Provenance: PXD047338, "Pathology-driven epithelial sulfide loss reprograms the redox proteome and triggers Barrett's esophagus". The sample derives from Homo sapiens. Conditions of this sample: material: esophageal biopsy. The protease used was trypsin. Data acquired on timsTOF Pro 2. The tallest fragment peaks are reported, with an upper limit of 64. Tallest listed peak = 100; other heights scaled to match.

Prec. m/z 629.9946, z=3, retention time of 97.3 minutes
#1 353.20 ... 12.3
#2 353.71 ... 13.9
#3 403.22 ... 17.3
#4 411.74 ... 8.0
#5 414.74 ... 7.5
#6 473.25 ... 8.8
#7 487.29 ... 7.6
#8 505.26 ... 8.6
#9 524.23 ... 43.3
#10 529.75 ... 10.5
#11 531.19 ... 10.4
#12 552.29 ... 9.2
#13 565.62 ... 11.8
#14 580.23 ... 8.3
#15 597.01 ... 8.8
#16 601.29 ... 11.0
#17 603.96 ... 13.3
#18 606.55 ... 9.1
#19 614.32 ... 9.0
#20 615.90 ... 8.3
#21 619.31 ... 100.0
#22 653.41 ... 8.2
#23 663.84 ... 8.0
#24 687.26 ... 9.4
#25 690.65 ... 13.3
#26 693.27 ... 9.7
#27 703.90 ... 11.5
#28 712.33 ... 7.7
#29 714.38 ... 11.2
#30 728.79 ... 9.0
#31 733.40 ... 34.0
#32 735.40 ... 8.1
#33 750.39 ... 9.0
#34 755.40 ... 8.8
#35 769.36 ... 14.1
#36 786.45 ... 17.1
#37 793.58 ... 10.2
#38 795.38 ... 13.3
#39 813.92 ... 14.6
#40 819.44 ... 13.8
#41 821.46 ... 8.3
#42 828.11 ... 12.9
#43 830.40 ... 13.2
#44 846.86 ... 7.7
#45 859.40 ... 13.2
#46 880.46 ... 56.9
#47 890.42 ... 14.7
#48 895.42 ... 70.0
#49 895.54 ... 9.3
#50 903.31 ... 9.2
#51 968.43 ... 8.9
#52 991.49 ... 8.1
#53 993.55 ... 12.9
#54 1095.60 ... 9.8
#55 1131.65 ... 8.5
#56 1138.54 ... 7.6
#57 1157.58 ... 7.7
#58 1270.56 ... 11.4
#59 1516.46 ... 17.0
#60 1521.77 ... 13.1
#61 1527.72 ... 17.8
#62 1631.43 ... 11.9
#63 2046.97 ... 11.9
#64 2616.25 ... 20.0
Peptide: FNKPFVFLM[Dioxidation]IEQNTK
Match confidence: 0.40
Explained peaks:
y5-H2O	601.29
y6-H2O	714.38
b6	733.40
y13^2	813.92
b7	880.46
y7	895.42
b8	993.55
y9-NH3	1138.54